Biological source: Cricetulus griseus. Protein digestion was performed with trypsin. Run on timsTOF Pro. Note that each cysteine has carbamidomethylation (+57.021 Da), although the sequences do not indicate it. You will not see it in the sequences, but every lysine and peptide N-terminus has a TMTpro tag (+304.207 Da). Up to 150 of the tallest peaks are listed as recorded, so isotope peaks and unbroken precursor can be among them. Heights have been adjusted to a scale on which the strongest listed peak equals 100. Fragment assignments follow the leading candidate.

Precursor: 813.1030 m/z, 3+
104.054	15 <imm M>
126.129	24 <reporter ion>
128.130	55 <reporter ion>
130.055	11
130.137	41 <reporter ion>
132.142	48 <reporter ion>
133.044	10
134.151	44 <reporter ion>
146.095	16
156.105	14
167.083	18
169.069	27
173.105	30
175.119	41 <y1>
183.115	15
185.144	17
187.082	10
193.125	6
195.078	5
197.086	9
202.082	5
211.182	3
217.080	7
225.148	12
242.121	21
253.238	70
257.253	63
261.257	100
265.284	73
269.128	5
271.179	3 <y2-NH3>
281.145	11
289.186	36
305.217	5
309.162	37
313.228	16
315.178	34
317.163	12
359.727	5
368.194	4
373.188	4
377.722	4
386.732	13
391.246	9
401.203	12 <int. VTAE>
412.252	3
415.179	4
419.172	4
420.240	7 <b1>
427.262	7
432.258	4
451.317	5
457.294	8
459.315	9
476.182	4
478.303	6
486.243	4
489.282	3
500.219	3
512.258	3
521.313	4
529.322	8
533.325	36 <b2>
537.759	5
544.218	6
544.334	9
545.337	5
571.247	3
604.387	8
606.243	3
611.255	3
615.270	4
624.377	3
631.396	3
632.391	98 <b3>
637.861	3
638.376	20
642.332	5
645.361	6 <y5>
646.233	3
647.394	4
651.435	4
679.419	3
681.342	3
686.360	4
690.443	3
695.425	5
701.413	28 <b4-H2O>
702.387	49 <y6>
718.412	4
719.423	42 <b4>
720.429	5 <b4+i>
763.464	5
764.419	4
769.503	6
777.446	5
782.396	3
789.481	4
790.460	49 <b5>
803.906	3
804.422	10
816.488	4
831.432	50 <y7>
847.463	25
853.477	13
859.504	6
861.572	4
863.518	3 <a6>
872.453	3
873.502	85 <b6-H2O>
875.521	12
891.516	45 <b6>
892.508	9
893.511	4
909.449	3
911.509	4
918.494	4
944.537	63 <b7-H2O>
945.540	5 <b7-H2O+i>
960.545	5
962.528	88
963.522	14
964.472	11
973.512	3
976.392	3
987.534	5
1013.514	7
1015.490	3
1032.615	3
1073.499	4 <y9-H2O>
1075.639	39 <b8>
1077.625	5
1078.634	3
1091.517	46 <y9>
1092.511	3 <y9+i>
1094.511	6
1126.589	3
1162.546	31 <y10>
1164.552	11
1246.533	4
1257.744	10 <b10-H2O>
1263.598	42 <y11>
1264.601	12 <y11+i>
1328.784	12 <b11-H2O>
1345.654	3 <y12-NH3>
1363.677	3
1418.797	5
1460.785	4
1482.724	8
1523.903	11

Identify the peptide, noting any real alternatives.
DLVSATALVTAEMEGTQQLR, 0.99